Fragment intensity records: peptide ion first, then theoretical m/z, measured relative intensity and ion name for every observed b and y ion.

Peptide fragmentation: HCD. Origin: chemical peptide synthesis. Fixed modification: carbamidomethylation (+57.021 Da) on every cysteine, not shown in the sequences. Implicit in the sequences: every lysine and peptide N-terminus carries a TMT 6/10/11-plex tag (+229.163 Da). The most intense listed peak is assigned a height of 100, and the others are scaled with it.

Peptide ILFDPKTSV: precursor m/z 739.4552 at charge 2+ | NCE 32
343.25 : 28 b1
456.34 : 16 b2
586.88 : 8 b6^2
603.41 : 7 b3
637.40 : 7 b7^2
663.42 : 1 y4
680.92 : 8 b8^2
718.43 : 87 b4
760.48 : 100 y5
875.50 : 7 y6
1022.57 : 8 y7
1135.66 : 14 y8

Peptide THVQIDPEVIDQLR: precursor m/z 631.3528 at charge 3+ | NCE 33
175.12 : 6 y1
234.64 : 7 b2^2
284.18 : 11 b3^2
288.20 : 2 y2
331.22 : 5 b1
348.21 : 100 b4^2
404.75 : 10 b5^2
416.26 : 19 y3
462.26 : 55 b6^2
468.28 : 54 b2
485.27 : 20 y8^2
510.79 : 2 b7^2
531.29 : 13 y4
567.35 : 43 b3
575.31 : 5 b8^2
644.37 : 24 y5
695.40 : 14 b4
743.44 : 20 y6
808.49 : 4 b5
872.48 : 8 y7
923.51 : 15 b6
969.54 : 49 y8
1084.56 : 9 y9
1197.65 : 3 y10

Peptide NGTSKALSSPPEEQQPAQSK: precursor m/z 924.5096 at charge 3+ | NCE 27
376.28 : 9 y1
380.23 : 18 y5^2
463.31 : 18 y2
565.85 : 27 b7^2
609.37 : 18 b8^2
652.88 : 73 b9^2
734.39 : 91 y11^2
759.46 : 100 y5
777.90 : 9 y12^2
814.46 : 18 b12^2
878.98 : 27 b13^2
887.51 : 18 y6
943.01 : 36 b14^2
1007.04 : 91 b15^2
1304.76 : 18 b9
1467.76 : 9 y11